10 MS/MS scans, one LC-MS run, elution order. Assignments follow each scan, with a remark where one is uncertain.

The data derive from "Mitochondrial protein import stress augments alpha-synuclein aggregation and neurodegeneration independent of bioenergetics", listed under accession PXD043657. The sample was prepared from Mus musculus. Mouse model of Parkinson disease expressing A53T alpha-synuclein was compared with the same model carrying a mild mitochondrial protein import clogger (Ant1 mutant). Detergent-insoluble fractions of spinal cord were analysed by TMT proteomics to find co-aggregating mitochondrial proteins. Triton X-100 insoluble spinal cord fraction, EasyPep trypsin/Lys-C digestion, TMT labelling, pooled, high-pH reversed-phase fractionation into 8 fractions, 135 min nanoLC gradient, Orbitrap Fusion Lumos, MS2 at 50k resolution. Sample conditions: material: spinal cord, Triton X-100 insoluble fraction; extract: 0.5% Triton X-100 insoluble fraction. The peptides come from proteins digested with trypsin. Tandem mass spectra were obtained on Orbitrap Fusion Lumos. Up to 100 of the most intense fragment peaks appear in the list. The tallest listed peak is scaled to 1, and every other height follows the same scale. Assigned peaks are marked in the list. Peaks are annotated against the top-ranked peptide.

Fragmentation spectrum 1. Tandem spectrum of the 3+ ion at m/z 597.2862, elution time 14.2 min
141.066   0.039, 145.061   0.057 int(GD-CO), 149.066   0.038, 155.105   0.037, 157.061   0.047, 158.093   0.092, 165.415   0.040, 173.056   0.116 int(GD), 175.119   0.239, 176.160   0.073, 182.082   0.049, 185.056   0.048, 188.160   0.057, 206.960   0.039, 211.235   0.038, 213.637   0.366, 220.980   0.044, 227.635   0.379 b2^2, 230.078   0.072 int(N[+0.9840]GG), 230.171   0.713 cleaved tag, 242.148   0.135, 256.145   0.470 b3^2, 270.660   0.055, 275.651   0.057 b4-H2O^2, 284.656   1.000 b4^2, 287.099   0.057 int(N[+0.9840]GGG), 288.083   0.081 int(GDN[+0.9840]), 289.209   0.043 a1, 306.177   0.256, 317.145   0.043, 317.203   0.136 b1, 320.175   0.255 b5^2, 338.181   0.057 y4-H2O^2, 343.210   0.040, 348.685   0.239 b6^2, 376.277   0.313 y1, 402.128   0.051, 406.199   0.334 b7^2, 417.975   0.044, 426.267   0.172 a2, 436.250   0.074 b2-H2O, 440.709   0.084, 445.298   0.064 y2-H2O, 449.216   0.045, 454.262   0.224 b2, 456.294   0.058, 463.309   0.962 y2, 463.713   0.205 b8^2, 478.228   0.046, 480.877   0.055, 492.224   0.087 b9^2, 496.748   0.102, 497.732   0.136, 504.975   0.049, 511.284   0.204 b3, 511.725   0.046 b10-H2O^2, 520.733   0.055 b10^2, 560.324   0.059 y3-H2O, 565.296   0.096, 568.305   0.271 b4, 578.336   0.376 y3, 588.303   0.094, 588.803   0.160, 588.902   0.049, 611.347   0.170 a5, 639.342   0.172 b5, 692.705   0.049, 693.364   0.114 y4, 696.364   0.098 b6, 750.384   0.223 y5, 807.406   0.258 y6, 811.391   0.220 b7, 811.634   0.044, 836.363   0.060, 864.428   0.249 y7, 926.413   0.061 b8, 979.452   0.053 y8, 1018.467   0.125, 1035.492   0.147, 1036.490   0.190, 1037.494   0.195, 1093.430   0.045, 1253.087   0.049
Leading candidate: [+229.1629]-SHGGAGDN[+0.9840]GGGDDSK[+229.1629], confident, 99%
Matched intensity: 70%; From protein: SPARC-like protein 1 (Sparcl1, P70663); Measured neutral mass: 1788.837 Da

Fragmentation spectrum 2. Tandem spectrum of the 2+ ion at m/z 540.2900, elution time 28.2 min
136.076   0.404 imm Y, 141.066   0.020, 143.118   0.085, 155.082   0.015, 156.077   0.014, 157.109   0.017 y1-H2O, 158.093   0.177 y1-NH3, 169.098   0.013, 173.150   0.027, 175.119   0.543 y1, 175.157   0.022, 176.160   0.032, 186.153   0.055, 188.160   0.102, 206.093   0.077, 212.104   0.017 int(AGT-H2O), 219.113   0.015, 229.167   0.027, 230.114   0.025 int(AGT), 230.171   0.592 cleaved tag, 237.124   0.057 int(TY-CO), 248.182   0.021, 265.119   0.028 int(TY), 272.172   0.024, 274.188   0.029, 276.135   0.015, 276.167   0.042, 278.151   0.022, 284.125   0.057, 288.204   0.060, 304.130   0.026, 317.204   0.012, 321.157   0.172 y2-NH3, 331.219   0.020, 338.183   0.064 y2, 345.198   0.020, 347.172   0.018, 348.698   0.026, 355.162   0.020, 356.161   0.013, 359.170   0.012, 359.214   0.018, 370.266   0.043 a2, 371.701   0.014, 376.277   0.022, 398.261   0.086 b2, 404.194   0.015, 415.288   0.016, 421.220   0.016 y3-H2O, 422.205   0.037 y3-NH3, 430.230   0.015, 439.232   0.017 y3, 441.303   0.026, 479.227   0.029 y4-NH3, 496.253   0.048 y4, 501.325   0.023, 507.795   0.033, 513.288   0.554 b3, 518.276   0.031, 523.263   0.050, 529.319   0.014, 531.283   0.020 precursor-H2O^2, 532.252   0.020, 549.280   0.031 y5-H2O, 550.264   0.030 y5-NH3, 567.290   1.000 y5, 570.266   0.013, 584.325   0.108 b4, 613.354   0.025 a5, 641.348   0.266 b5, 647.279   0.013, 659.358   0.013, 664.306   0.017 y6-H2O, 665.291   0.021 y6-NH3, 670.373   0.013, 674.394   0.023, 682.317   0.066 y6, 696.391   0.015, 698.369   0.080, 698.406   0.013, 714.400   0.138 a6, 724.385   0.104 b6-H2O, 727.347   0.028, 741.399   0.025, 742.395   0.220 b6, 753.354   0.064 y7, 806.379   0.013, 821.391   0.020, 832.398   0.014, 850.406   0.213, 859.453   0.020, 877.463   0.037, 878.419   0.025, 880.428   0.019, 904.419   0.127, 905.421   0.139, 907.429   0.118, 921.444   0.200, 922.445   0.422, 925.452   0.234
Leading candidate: [+229.1629]-PADAGTYR, confident, 99%
Matched intensity: 62%; From protein: Immunoglobulin superfamily member 8 (Igsf8, Q8R366); Measured neutral mass: 1078.565 Da

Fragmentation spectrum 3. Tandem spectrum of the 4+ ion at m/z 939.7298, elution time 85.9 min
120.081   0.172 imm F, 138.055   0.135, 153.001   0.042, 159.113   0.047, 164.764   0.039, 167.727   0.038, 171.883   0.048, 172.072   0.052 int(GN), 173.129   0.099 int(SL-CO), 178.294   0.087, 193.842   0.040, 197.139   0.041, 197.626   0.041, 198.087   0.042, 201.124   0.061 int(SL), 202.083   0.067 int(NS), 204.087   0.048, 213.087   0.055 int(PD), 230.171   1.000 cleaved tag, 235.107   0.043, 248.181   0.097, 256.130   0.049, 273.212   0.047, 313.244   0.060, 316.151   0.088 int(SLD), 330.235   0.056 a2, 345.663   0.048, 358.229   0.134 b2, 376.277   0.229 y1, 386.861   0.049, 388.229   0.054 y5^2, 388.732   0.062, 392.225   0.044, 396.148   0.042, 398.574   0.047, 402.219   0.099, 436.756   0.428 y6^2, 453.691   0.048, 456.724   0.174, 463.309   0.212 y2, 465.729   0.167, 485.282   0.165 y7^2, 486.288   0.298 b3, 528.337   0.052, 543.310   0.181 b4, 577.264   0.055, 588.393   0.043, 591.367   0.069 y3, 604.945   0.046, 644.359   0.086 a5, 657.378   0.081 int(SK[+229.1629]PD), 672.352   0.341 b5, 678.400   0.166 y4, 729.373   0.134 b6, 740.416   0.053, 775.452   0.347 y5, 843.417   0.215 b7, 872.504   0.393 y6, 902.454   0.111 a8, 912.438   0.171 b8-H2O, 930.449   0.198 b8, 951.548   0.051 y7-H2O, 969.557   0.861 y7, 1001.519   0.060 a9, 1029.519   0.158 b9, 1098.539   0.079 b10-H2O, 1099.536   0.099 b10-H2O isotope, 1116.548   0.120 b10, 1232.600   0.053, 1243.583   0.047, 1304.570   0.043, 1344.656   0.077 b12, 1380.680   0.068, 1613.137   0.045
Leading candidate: [+229.1629]-GAQGEGNSVSLDFQNSYM[+15.9949]SK[+229.1629]PDPPPSQSK[+229.1629], leaning, 75% / [+229.1629]-GAQGEGNSVSLDFQNSYMSK[+229.1629]P[+15.9949]DPPPSQSK[+229.1629], doubtful, 20%
From protein: Tight junction protein 1 (Tjp1, P39447); Measured neutral mass: 3754.890 Da

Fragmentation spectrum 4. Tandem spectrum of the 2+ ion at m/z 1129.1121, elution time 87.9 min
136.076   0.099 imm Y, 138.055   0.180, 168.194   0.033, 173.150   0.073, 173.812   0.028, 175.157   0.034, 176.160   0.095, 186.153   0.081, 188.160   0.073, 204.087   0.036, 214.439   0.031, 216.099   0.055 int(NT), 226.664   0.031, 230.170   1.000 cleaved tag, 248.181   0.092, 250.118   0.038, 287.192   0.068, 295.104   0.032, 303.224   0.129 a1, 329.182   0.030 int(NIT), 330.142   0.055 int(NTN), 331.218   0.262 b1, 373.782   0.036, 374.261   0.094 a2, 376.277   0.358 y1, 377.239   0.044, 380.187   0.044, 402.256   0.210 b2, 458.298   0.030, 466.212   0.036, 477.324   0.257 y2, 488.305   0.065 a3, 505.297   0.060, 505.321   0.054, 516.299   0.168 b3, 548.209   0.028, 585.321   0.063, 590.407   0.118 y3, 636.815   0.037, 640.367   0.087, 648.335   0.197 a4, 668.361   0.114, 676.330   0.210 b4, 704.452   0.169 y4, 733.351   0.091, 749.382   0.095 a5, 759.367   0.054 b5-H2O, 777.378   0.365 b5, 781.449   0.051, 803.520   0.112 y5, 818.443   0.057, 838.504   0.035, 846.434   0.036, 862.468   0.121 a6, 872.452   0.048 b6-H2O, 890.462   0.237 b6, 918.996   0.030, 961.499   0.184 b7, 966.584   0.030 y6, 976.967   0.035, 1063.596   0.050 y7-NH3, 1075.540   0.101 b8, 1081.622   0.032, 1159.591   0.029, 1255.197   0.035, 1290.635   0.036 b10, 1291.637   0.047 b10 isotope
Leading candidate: [+229.1629]-TANC[+57.0215]TLANTNYVNITK[+229.1629] at M+1, confident, 99%
Matched intensity: 71%; From protein: Potassium voltage-gated channel subfamily A member 2 (Kcna2, P63141); Measured neutral mass: 2256.210 Da (M+1 peak)

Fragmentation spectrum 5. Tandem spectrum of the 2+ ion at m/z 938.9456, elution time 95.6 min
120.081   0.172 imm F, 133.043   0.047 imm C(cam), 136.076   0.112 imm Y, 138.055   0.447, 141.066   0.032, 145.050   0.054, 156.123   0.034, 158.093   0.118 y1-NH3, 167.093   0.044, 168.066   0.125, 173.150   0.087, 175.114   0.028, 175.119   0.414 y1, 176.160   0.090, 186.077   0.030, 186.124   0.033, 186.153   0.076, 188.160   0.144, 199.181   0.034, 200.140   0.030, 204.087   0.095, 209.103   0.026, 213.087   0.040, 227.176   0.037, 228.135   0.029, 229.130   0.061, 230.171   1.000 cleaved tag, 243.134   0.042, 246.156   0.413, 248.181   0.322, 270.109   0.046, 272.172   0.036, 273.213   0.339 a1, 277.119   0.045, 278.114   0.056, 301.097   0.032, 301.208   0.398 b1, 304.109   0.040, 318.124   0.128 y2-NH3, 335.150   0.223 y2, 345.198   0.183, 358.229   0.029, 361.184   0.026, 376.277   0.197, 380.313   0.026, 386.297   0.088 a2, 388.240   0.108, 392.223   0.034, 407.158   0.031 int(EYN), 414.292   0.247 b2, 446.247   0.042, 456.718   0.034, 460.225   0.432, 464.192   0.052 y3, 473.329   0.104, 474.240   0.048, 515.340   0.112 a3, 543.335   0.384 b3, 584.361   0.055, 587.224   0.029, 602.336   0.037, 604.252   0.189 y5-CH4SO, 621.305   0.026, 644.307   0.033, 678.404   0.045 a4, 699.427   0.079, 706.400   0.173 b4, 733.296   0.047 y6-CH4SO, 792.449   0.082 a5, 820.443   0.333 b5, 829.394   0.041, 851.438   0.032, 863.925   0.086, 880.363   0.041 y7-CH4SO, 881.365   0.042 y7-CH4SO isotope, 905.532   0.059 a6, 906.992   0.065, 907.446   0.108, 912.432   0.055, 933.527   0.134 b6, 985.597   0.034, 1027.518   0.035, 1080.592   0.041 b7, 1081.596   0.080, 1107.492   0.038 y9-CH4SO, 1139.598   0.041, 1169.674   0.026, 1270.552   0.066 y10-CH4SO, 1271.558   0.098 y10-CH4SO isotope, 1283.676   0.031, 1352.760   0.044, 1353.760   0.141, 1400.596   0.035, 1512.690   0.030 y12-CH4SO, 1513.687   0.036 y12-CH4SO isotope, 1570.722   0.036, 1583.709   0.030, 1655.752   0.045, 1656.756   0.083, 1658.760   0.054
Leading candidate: [+229.1629]-ALEYNIFEGM[+15.9949]EC[+57.0215]R, confident, 99%
Matched intensity: 50%; From protein: Dihydropyrimidinase-related protein 2 (Dpysl2, O08553); Measured neutral mass: 1875.877 Da

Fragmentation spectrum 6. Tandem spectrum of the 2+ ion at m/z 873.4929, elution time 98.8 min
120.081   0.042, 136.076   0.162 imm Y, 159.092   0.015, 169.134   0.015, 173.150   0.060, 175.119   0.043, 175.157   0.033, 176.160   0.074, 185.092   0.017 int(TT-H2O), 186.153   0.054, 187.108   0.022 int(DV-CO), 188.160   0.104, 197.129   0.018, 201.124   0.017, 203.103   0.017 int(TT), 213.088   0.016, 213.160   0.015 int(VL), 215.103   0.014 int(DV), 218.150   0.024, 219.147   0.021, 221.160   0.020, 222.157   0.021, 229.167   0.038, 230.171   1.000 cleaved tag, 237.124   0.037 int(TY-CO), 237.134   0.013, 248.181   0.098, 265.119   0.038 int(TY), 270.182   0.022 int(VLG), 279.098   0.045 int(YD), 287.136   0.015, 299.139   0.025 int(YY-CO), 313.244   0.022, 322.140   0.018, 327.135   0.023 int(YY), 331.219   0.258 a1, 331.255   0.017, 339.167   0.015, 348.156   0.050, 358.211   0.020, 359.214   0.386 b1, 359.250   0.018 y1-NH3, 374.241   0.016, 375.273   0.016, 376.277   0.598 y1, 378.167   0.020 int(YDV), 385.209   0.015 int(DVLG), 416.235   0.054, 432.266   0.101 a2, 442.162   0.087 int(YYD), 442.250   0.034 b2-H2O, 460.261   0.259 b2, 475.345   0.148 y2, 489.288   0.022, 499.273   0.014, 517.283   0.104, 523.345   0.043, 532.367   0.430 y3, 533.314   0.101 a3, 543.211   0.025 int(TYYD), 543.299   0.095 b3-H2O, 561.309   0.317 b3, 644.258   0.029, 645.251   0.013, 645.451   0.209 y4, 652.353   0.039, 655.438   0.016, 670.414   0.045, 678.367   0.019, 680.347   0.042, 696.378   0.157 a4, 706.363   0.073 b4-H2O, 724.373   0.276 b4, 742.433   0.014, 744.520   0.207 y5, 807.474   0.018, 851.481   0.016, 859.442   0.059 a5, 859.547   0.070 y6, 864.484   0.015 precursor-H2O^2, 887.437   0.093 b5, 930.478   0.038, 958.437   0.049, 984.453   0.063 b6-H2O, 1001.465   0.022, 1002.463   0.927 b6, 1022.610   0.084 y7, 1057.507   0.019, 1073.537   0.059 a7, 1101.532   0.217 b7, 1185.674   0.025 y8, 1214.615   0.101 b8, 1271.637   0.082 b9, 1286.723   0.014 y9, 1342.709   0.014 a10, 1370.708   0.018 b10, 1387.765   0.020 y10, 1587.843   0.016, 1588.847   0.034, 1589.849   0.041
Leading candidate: [+229.1629]-ETTYYDVLGVK[+229.1629], confident, 99%
Matched intensity: 81%; From protein: DnaJ homolog subfamily A member 1 (Dnaja1, P63037); Measured neutral mass: 1744.971 Da

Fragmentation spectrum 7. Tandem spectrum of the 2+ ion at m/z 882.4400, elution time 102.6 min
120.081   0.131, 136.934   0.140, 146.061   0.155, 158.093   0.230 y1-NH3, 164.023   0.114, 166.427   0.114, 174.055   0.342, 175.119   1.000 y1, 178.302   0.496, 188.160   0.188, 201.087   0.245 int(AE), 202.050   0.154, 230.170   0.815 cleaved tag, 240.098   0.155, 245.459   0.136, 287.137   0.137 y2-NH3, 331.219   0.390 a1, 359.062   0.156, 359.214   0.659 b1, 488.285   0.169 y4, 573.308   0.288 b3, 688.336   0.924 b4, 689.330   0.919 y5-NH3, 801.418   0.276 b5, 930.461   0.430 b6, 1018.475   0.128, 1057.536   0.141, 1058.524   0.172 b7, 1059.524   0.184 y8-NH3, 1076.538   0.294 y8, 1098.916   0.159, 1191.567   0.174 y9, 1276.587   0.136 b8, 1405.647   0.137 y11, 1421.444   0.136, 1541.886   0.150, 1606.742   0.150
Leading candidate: [+229.1629]-EVDDLEQW[+31.9898]IAER, fairly confident, 90%
Matched intensity: 71%; From protein: Spectrin beta chain, non-erythrocytic 1 (Sptbn1, Q62261); Measured neutral mass: 1762.865 Da

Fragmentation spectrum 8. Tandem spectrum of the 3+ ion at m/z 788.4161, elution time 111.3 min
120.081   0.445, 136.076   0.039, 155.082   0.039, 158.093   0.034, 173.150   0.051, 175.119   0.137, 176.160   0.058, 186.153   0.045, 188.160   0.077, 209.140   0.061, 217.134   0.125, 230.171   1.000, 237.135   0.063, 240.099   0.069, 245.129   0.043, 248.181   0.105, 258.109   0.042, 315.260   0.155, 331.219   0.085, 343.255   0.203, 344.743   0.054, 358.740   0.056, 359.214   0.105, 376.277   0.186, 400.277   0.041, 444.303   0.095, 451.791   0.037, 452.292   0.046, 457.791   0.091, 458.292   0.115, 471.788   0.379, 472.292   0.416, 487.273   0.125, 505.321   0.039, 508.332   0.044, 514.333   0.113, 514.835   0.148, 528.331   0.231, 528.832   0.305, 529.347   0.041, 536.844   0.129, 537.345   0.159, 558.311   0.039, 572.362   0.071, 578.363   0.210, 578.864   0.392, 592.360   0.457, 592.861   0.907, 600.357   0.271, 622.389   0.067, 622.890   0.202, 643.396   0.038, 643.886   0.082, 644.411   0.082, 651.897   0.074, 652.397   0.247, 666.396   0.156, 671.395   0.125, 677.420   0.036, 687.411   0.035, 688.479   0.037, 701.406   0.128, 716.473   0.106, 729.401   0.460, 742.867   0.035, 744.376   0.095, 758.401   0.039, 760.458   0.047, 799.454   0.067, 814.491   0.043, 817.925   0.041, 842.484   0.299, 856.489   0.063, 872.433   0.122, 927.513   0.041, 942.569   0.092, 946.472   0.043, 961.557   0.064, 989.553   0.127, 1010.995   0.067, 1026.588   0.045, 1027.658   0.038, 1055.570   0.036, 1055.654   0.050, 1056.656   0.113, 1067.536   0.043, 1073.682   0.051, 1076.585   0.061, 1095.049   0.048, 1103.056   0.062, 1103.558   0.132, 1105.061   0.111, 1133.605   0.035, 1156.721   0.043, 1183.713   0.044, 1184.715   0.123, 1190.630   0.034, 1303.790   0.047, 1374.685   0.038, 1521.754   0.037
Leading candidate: no peptide assigned
Measured neutral mass: 2362.226 Da

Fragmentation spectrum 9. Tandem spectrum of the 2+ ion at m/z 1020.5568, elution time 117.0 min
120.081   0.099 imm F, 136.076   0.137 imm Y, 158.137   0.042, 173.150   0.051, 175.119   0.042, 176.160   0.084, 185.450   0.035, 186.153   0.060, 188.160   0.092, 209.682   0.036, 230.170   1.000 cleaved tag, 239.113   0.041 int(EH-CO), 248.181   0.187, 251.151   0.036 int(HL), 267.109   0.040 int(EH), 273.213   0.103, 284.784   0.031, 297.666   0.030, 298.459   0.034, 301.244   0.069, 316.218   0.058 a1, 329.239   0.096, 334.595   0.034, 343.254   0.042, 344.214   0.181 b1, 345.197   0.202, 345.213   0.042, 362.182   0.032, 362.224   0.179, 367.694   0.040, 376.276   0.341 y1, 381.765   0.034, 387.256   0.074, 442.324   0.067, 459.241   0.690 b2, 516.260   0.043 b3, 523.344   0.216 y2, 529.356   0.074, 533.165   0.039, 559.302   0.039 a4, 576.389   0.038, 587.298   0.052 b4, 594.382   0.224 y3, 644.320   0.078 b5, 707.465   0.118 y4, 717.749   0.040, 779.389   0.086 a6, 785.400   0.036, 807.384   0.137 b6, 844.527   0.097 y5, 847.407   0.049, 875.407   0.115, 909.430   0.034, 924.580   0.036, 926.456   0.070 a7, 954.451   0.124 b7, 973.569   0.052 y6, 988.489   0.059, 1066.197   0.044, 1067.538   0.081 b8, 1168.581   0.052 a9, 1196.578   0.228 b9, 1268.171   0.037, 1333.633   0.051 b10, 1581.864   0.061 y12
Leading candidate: [+229.1629]-NN[+0.9840]GAGYFLEHLAFK[+229.1629], fairly confident, 95% / [+229.1629]-N[+0.9840]NGAGYFLEHLAFK[+229.1629], doubtful, 5%
Matched intensity: 65%; From protein: Cytochrome b-c1 complex subunit 1, mitochondrial (Uqcrc1, Q9CZ13); Measured neutral mass: 2039.099 Da

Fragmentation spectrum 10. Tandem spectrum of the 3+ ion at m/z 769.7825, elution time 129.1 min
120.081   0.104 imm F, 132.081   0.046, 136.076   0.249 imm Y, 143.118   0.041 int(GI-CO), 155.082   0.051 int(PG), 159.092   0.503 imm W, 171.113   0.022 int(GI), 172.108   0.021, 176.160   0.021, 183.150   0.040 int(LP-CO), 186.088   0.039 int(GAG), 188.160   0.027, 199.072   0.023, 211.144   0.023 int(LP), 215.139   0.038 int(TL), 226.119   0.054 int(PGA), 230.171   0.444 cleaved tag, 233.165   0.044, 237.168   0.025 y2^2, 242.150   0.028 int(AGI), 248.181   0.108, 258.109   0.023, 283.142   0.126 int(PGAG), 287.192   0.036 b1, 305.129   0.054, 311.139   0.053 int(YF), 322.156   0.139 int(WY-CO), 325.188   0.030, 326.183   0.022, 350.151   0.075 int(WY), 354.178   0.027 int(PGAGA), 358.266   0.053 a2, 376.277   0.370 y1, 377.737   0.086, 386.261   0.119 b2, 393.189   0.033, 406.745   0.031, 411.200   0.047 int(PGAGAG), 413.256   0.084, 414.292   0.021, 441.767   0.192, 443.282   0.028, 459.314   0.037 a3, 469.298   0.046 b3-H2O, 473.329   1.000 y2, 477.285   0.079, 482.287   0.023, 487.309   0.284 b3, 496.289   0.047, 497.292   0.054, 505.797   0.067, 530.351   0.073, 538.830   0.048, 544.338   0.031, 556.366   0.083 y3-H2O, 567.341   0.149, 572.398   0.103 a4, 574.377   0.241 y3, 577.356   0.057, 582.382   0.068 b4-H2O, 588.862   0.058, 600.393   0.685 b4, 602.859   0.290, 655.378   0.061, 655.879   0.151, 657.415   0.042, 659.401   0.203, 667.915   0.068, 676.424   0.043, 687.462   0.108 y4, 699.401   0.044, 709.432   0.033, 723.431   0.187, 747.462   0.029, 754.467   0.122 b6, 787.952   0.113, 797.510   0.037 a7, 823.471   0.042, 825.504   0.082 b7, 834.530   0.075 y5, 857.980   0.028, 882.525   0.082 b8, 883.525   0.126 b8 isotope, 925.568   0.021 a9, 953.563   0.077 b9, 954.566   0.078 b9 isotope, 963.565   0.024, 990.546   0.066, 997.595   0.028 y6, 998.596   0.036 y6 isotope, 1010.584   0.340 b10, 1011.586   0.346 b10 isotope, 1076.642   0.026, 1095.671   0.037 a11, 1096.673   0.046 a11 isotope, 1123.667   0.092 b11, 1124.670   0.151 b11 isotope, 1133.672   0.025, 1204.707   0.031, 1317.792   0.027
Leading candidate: [+229.1629]-GVTLPGAGAGIWYFITPK[+229.1629] at M+1, confident, 99%
Matched intensity: 70%; From protein: Sodium- and chloride-dependent glycine transporter 2 (Slc6a5, Q761V0); Measured neutral mass: 2306.326 Da (M+1 peak)